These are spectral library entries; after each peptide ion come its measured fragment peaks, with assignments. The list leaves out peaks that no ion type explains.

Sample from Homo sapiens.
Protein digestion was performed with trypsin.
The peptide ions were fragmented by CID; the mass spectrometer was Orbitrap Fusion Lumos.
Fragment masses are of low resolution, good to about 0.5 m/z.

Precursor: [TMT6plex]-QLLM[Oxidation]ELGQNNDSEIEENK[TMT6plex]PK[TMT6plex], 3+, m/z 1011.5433
473.20	999 y_2
584.50	280 b_3
658.58	233 y_7 2+
766.54	989 y_9 2+
860.54	205 b_5
938.08	236 y_12 2+
973.57	319 b_6
1073.70	235 y_5
1087.20	300 y_15 2+
1151.71	235 y_16 2+
1202.65	261 y_6
1280.77	646 b_18 2+
1315.79	248 y_7
1338.41	237 y_19 2+
1501.74	387 b_11
Reliability: very high

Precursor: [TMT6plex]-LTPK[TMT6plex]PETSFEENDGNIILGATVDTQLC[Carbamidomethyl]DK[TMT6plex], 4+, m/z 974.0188
376.30	179 y_1
491.28	206 y_2
651.37	743 y_3
652.41	141 y_3 M+1
764.44	706 y_4
765.47	157 y_4 M+1
892.55	188 y_5
993.59	186 y_6
994.71	139 y_6 M+1
1059.74	293 b_15 2+
1090.59	208 y_7-H2O
1108.62	658 y_7
1109.57	284 y_7 M+1
1116.38	999 b_16 2+
1172.64	523 b_17 2+
1207.64	128 y_8
1229.49	820 b_18 2+
1258.02	155 b_19 2+
1293.53	677 b_20 2+
1344.04	268 b_21 2+
1393.54	244 b_22 2+
Reliability: very high

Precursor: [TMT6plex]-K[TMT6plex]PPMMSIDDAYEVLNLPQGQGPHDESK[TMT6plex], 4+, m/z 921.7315
499.97	89 y_7 2+
565.99	82 b_6 2+
587.43	205 b_1
592.46	174 y_3
622.58	99 b_7 2+
680.10	194 b_8 2+
705.06	999 y_11 2+
707.56	99 y_4
737.70	550 b_9 2+ or y_18 3+
761.60	234 y_12 2+
772.98	423 b_10 2+
818.68	320 y_13 2+
854.73	511 b_11 2+
875.19	320 y_14 2+
968.49	276 b_13 2+ or y_24 3+
989.32	113 y_16 2+
998.53	177 y_7
999.49	88 y_7 M+1
1025.28	369 b_14 2+
1033.50	97 y_26 3+
1070.68	108 y_17 2+
1082.34	419 b_15 2+
1106.30	88 y_18 2+
1138.87	638 b_16 2+
1183.60	81 y_9
1408.69	274 y_11
1409.69	207 y_11 M+1
Reliability: very high

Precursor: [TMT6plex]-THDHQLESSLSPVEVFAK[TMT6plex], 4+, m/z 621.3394
297.81	105 y_3 2+
347.36	54 y_4 2+
376.28	508 y_1
377.26	94 y_1 M+1
447.29	591 y_2
448.30	148 y_2 M+1
576.32	42 y_3-H2O
594.43	472 y_3
595.40	157 y_3 M+1
597.62	703 b_14 3+
609.82	116 y_9 2+
630.66	615 b_15 3+
689.51	51 b_10 2+
693.49	45 y_4
703.42	999 b_17 3+
724.22	131 b_11-H2O 2+ or b_11-NH3 2+
733.17	341 b_11 2+
831.38	161 b_5-NH3 or b_13 2+
895.77	545 b_14 2+
945.40	403 b_15 2+
Reliability: very high